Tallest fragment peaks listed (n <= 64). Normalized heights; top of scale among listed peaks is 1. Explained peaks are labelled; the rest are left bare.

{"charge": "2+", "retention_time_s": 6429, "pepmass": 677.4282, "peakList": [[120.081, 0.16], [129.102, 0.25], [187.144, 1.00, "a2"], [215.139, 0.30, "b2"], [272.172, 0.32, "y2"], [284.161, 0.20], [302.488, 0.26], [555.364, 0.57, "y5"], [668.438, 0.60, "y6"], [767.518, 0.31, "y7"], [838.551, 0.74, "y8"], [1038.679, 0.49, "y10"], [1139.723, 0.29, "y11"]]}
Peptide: TLTSLAVLGLLPR 99%
Monoisotopic mass: 1352.8391 Da
Precursor mass error: +2.0 ppm
Intensity explained: 84%
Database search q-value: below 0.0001
Residues the ladder does not order: T1-L2, S4-L5, G9-L11, P12-R13

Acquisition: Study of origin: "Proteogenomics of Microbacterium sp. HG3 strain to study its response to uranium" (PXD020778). The material is from Microbacterium sp. Recorded for this sample: strain: HG3. Proteolysis: trypsin. The peptides were measured on Q Exactive HF.